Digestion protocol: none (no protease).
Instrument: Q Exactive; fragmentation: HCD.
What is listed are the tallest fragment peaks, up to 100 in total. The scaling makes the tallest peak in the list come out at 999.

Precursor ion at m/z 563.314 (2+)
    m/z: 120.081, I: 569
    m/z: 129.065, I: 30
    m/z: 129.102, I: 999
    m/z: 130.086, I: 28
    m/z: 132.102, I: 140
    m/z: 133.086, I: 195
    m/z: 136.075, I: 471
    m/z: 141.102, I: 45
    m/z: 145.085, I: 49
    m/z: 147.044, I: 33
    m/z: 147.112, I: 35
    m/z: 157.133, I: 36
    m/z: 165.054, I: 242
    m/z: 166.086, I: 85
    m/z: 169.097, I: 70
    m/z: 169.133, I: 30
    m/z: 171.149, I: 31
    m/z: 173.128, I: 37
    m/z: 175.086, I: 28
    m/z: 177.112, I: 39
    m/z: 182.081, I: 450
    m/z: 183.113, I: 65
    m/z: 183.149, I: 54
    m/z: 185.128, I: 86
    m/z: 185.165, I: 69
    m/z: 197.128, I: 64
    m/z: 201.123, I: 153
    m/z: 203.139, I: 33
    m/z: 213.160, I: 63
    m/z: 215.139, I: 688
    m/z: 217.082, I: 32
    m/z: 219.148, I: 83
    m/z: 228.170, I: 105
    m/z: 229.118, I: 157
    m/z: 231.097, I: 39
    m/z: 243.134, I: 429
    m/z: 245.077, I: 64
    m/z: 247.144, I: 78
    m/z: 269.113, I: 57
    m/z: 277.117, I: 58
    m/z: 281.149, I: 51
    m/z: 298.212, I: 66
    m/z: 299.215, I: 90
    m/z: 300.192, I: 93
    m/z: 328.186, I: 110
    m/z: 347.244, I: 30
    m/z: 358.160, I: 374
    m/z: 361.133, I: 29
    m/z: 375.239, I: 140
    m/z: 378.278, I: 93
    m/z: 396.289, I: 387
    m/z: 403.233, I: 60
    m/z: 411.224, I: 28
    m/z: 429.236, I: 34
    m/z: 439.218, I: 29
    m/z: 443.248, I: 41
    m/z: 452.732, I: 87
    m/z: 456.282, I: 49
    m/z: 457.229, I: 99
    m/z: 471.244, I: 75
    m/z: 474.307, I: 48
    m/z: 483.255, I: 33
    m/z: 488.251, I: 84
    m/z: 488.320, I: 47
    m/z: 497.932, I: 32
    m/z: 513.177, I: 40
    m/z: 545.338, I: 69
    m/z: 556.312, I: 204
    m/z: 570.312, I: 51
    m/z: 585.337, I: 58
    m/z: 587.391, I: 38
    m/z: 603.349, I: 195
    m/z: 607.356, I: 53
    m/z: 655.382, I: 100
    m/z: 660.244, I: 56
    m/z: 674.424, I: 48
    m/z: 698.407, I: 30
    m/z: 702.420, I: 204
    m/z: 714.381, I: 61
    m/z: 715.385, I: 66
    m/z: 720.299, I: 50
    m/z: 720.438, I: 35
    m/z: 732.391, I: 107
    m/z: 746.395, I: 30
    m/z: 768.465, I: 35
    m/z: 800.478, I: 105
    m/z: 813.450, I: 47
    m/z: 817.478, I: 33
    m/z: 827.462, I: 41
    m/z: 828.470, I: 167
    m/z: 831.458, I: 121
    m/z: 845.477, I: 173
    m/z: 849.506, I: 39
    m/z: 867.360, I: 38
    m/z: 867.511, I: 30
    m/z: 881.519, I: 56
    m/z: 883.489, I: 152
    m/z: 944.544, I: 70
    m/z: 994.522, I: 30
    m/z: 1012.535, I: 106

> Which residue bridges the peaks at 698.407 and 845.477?
The gap comes to 147.070. The residue that fits is phenylalanine (F), residue mass 147.068.

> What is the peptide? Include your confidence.
IEDLVKFVY, confident, 99%

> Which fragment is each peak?
m/z 182.081: y1
m/z 281.149: y2
m/z 556.312: y4
m/z 655.382: y5
m/z 768.465: y6
m/z 883.489: y7
m/z 1012.535: y8
m/z 243.134: b2
m/z 358.160: b3
m/z 471.244: b4
m/z 570.312: b5
m/z 698.407: b6
m/z 845.477: b7
m/z 944.544: b8
m/z 994.522: y8-H2O
m/z 827.462: b7-H2O
m/z 215.139: a2
m/z 443.248: a4
m/z 817.478: a7
m/z 328.186: internal DLV
m/z 375.239: internal VKF
m/z 456.282: internal DLVK
m/z 457.229: internal EDLV
m/z 474.307: internal VKFV
m/z 488.320: internal LVKF
m/z 120.081: immonium F
m/z 136.075: immonium Y

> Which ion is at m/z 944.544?
Peak m/z 944.544 -> b8: the first 8 residues (IEDLVKFV), charge 1+.

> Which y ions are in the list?
y1, y2, y4, y5, y6, y7 and y8.